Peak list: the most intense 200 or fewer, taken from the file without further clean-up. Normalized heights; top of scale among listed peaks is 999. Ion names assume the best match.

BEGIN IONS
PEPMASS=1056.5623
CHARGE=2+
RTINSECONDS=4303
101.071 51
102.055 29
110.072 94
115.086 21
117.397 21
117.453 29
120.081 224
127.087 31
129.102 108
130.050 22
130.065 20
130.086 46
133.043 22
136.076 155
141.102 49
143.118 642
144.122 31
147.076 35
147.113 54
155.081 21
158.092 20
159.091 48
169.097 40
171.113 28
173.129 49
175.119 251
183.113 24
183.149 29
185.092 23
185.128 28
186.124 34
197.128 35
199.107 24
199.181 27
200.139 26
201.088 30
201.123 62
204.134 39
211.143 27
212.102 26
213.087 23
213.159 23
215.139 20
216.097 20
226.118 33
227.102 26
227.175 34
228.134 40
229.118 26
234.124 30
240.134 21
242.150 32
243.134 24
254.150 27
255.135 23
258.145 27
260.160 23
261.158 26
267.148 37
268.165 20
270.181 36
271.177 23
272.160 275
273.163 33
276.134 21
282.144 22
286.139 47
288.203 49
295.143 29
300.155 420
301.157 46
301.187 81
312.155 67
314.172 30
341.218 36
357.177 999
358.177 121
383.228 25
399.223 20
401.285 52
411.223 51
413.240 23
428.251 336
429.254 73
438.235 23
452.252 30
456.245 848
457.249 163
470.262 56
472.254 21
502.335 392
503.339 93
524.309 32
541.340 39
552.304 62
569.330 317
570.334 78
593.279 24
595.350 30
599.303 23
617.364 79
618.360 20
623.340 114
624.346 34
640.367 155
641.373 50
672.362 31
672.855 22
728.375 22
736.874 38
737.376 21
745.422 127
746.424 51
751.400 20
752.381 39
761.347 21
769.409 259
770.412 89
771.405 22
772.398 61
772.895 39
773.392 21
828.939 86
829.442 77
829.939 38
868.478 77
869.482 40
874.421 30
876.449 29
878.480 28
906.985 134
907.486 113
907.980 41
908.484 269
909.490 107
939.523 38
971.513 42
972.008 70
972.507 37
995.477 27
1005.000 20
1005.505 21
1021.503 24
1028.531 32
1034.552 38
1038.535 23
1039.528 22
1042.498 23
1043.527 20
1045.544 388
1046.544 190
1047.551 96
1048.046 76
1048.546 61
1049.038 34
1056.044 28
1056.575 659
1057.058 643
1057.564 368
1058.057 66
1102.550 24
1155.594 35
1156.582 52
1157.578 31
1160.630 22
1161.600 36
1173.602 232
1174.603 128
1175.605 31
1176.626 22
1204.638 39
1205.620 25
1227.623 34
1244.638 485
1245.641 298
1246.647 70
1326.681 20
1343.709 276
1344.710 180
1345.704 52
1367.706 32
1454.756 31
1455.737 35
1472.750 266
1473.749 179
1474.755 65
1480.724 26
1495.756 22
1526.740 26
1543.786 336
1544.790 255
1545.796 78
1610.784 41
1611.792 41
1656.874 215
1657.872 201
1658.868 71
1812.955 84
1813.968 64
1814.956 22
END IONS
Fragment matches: 175.119 [y1 +R], 288.203 [y2 +I], 401.285 [y3 +L], 502.335 [y4 +T], 617.364 [y5 +D], 745.422 [y6 +Q], 908.484 [y7 +Y], 1045.544 [y8 +H], 1173.602 [y9 +Q], 1244.638 [y10 +A], 1343.709 [y11 +V], 672.362 [y11^2], 1472.750 [y12 +E], 736.874 [y12^2], 1543.786 [y13 +A], 772.398 [y13^2], 1656.874 [y14 +L], 828.939 [y14^2], 878.480 [y15^2 +V], 1812.955 [y16 +G], 906.985 [y16^2], 971.513 [y17^2 +E], 171.113 [b1 +(+57.02)-L], 300.155 [b2 +E], 357.177 [b3 +G], 456.245 [b4 +V], 569.330 [b5 +L], 640.367 [b6 +A], 769.409 [b7 +E], 868.478 [b8 +V], 939.523 [b9 +A], 1204.638 [b11 +QH], 1367.706 [b12 +Y], 1495.756 [b13 +Q], 1610.784 [b14 +D], 158.092 [y1-NH3], 271.177 [y2-NH3], 1155.594 [y9-H2O], 1156.582 [y9-NH3], 1227.623 [y10-NH3], 1326.681 [y11-NH3], 282.144 [b2-H2O], 438.235 [b4-H2O], 751.400 [b7-H2O], 143.118 [a1], 272.160 [a2], 428.251 [a4], 185.128 [internal-LA], 197.128 [internal-TL-H2O], 199.181 [internal-LI-CO], 201.088 [internal-AE], 201.123 [internal-EV-CO], 213.159 [internal-VL], 215.139 [internal-TL], 227.175 [internal-LI], 229.118 [internal-EV], 270.181 [internal-GVL], 286.139 [internal-EGV], 314.172 [internal-LAE], 341.218 [internal-GVLA], 399.223 [internal-EGVL], 413.240 [internal-VLAE], 101.071 [imm Q], 102.055 [imm E], 110.072 [imm H], 136.076 [imm Y], 144.122 [a1 M+1], 273.163 [a2 M+1], 301.157 [b2 M+1], 358.177 [b3 M+1], 429.254 [a4 M+1], 457.249 [b4 M+1], 503.339 [y4 M+1], 570.334 [b5 M+1], 641.373 [b6 M+1], 737.376 [y12^2 M+1], 746.424 [y6 M+1], 770.412 [b7 M+1], 772.895 [y13^2 M+1], 773.392 [y13^2 M+2], 829.442 [y14^2 M+1], 829.939 [y14^2 M+2], 869.482 [b8 M+1], 907.486 [y16^2 M+1], 907.980 [y16^2 M+2], 909.490 [y7 M+1], 972.008 [y17^2 M+1], 972.507 [y17^2 M+2], 1046.544 [y8 M+1], 1047.551 [y8 M+2], 1048.546 [y8 M+3], 1157.578 [y9-NH3 M+1], 1174.603 [y9 M+1], 1175.605 [y9 M+2], 1245.641 [y10 M+1], 1246.647 [y10 M+2], 1344.710 [y11 M+1], 1345.704 [y11 M+2], 1473.749 [y12 M+1], 1474.755 [y12 M+2], 1544.790 [y13 M+1], 1545.796 [y13 M+2], 1611.792 [b14 M+1], 1657.872 [y14 M+1], 1658.868 [y14 M+2], 1813.968 [y16 M+1], 1814.956 [y16 M+2]
Plausible peptides:
#1 (+57.02)-LEGVLAEVAQHYQDTLIR (prob. 75%)
#2 something unlisted (prob. 25%)
Measured neutral mass: 2111.110 Da

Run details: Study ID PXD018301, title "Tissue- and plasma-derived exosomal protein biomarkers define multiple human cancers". The study covers Homo sapiens and Mus musculus. Sample details: strain: 4T1 (breast cancer cell line); material: exosomes from cell culture supernatant; extract: sequential ultracentrifugation, tryptic digest. The enzyme used for digestion was trypsin. Fragmentation | HCD.